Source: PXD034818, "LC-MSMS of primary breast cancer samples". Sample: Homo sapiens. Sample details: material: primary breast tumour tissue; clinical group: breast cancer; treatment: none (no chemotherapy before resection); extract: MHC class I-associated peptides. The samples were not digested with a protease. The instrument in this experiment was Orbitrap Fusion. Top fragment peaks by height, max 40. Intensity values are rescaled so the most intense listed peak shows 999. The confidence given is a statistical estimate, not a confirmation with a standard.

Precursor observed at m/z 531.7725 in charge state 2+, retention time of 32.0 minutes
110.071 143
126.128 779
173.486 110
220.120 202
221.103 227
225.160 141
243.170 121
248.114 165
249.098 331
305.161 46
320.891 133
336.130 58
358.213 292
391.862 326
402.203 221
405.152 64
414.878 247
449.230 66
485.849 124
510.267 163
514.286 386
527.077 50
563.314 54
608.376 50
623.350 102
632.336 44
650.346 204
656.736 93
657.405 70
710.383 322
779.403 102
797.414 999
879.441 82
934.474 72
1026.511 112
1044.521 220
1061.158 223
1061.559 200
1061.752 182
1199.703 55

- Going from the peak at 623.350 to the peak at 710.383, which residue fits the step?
  Observed 87.033, residue mass 87.032, matched to serine (S).

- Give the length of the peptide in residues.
  9 residues in total.

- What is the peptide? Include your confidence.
  1) QHSSLSTRF 99%

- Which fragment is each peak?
  510.267 y4; 623.350 y5; 710.383 y6; 797.414 y7; 934.474 y8; 449.230 b8++; 305.161 y2-NH3; 779.403 y7-H2O; 248.114 b2-H2O; 249.098 b2-NH3; 336.130 b3-NH3; 879.441 b8-H2O; 110.071 immonium H

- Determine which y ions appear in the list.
  y4, y5, y6, y7 and y8.

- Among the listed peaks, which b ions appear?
  b8.

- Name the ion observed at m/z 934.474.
  For m/z 934.474, the assignment is y8: the last 8 residues (HSSLSTRF), charge 1+.